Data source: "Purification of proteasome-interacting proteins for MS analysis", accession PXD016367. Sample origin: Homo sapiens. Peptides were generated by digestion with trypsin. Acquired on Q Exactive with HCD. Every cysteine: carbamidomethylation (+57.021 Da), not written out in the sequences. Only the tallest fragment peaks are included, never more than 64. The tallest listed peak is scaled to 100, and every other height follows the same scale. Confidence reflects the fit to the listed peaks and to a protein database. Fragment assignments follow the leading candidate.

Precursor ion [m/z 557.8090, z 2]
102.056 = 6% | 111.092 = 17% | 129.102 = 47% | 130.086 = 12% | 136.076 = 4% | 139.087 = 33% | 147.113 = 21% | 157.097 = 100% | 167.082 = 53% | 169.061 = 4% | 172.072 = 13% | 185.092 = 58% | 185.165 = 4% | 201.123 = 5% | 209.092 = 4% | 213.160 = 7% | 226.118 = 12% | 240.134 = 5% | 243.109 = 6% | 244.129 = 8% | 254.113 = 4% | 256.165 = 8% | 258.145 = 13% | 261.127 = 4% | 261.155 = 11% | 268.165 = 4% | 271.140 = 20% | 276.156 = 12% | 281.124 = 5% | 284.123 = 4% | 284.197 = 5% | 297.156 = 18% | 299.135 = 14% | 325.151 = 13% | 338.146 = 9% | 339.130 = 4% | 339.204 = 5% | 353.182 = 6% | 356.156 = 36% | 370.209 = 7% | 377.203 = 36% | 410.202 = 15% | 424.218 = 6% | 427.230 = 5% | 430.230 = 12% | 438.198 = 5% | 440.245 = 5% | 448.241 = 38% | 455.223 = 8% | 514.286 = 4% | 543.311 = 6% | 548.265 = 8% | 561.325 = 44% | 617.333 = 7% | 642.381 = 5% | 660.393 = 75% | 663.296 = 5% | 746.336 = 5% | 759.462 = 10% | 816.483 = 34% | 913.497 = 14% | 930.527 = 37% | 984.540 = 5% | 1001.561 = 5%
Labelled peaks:
* 147.113 = y1 +K
* 276.156 = y2 +E
* 377.203 = y3 +T
* 448.241 = y4 +A
* 561.325 = y5 +L
* 660.393 = y6 +V
* 759.462 = y7 +V
* 816.483 = y8 +G
* 930.527 = y9 +N
* 1001.561 = y10 +A
* 185.092 = b2 +[Acetyl]-AA
* 299.135 = b3 +N
* 356.156 = b4 +G
* 455.223 = b5 +V
* 129.102 = y1-H2O
* 130.086 = y1-NH3
* 258.145 = y2-H2O
* 430.230 = y4-H2O
* 543.311 = y5-H2O
* 642.381 = y6-H2O
* 913.497 = y9-NH3
* 984.540 = y10-NH3
* 167.082 = b2-H2O
* 281.124 = b3-H2O
* 338.146 = b4-H2O
* 339.130 = b4-NH3
* 438.198 = b5-NH3
* 157.097 = a2
* 271.140 = a3
* 427.230 = a5
* 172.072 = internal NG
* 185.165 = internal VL-CO
* 213.160 = internal VL
* 243.109 = internal ANG
* 256.165 = internal GVV
* 284.197 = internal VLA
* 370.209 = internal NGVV
* 102.056 = imm. E
Interpretation: [Acetyl]-AANGVVLATEK
Match probability: 0.80